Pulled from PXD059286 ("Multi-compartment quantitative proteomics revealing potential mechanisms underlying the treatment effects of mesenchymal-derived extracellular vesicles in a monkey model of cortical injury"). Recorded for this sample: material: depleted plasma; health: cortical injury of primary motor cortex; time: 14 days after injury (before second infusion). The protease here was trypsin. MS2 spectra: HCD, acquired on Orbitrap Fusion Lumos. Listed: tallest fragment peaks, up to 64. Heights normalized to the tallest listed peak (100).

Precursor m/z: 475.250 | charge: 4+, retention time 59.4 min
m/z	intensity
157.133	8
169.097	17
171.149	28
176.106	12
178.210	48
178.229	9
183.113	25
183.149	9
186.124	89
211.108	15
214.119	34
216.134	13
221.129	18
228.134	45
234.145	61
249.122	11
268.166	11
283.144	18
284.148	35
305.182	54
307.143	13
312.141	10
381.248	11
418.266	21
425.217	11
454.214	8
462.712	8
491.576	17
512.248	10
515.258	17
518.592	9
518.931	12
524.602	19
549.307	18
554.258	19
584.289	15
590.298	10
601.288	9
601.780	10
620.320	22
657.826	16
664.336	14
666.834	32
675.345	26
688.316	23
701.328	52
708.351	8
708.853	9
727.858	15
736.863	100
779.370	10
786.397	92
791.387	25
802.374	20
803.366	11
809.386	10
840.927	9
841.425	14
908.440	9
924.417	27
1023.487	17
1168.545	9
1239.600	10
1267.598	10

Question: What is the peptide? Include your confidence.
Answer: LNVVGTHRIEDDMLASK
Certainty: firm, 99%

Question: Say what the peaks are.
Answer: 234.145 [y2 +SK], 305.182 [y3 +A], 418.266 [y4 +L], 549.307 [y5 +M], 664.336 [y6 +D], 657.826 [y11++], 708.351 [y12++ +T], 736.863 [y13++ +G], 491.576 [y13+++], 786.397 [y14++ +V], 524.602 [y14+++], 228.134 [b2 +LN], 675.345 [b12++], 216.134 [y2-H2O], 727.858 [y13-H2O++], 211.108 [b2-NH3], 666.834 [b12-NH3++], 186.124 [internal-NV-CO], 214.119 [internal-NV], 708.853 [y12++ M+1]

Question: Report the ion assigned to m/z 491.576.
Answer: m/z 491.576, ion y13+++, the last 13 residues (GTHRIEDDMLASK), charge 3+.

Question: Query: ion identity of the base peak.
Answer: The peak at m/z 736.863 is y13++: the last 13 residues (GTHRIEDDMLASK), charge 2+.

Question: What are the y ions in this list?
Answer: y2, y3, y4, y5, y6, y11, y12, y13 and y14.

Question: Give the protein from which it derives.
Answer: Apolipoprotein B-100 (APOB, F7CEU1), residues 3924 to 3940.